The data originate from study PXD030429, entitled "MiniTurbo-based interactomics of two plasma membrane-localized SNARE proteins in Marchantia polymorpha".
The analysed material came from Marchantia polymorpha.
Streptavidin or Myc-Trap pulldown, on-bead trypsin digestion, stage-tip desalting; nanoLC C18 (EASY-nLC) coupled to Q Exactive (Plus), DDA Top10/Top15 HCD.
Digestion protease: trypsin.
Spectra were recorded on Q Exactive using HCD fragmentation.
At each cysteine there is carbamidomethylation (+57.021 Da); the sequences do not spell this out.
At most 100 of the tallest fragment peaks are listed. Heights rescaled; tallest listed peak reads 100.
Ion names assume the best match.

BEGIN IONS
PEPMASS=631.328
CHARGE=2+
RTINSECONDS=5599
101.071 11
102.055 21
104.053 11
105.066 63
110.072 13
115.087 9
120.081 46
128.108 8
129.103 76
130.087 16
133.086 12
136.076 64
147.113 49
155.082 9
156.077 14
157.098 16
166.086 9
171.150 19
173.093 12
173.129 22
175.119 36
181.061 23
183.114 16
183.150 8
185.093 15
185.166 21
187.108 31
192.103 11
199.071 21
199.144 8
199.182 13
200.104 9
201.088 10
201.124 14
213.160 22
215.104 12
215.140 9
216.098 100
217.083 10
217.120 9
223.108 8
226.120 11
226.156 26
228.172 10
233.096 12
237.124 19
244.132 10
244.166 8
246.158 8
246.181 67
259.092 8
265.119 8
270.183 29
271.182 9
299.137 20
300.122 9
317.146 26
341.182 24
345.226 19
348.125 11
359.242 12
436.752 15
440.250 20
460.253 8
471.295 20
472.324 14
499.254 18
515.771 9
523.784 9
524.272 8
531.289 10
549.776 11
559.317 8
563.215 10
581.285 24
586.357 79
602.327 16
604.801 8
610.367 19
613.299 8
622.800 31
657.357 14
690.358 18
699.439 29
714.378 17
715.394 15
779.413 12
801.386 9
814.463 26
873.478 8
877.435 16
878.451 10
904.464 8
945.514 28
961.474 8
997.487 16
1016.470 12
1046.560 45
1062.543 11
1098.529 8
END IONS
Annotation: {"y1 +K": 147.11, "y2 +V": 246.18, "y5 +PKD": 586.36, "y6 +I": 699.44, "y7 +D": 814.46, "y8 +M": 945.51, "y9 +T": 1046.56, "y9++": 523.78, "b2 +SQ": 216.10, "b3 +T": 317.15, "b5 +MD": 563.22, "b9": 1016.47, "y1-H2O": 129.10, "y1-NH3": 130.09, "y2-H2O": 228.17, "y4-H2O": 471.30, "b2-NH3": 199.07, "b3-H2O": 299.14, "b3-NH3": 300.12, "b10-NH3": 1098.53, "int(PKD)": 341.18, "int(TMD)": 348.13, "int(PKDV)": 440.25, "imm Q": 101.07, "imm M": 104.05}
Candidate: SQTMDIPKDVK
Confidence: confident, 99%
Chemical formula: C53H92N14O19S
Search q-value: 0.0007
Protein match: Large ribosomal subunit protein uL6 alpha-beta domain-containing protein (AXG93_1913s1940, A0A176WLA8)
Peptide ends: one end was not made by the enzyme